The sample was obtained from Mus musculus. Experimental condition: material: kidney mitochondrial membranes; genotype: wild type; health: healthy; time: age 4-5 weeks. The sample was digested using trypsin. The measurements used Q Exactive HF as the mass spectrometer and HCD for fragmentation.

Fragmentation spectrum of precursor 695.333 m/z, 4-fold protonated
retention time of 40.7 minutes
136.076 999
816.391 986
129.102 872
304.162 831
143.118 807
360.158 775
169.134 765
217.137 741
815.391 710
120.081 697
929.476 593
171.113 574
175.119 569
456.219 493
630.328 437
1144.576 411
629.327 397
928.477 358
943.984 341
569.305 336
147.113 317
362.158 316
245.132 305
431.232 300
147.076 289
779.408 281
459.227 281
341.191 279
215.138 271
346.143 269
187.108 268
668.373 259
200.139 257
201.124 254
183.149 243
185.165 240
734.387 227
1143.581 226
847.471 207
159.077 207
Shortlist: {"VASSDASNIEASIKEEDNSYVIN(deam)GHK": "90%"}
PTMs: deamidation on N23
Chemical formula: C116H184N32O47
Monoisotopic mass: 2777.2992 Da
Share of listed intensity explained: 37%
Backbone bonds with an ion: 7 of 25
From protein: Acyl-Coenzyme A dehydrogenase family, member 12 (Acad12, D3Z7X0)
Protein positions: 290-315
Organism: Mus musculus
Neutral mass: 2777.303 Da
Interpreted peaks:
mz,ion
136.076,Imm-Y
816.391,b16^2
129.102,y1-H2O
143.118,a2
815.391,y14-NH3^2
171.113,b2
456.219,y4
569.305,y5
147.113,y1
341.191,y3
668.373,y6